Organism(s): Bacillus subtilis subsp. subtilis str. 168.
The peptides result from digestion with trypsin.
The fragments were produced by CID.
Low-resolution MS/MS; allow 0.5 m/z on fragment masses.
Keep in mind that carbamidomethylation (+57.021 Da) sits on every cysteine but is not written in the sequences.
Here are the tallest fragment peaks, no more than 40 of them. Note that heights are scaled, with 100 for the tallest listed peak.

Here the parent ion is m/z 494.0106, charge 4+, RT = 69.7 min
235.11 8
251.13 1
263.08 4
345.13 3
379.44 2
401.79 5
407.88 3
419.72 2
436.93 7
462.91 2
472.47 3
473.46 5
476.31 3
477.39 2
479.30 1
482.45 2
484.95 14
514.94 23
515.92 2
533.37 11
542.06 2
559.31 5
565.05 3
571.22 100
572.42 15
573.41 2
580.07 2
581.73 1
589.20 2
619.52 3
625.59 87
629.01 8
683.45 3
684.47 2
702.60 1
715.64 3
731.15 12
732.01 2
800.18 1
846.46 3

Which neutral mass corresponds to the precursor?
1972.013 Da, obtained as 4 × (m/z − 1.00728).

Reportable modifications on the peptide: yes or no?
No modification to report.

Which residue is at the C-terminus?
K, lysine.

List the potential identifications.
VYIHGFLDGRDVGPQTAK
Confidence: secure

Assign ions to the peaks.
514.94 y10++ | 629.01 y12++ | 731.15 y14++ | 533.37 y15+++ | 571.22 y16+++ | 625.59 y17+++ | 263.08 b2+ | 473.46 b8++ | 715.64 b13++ | 683.45 y7-NH3+ | 235.11 a2+

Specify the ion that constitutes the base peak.
Peak m/z 571.22 -> y16+++: the last 16 residues (IHGFLDGRDVGPQTAK), charge 3+.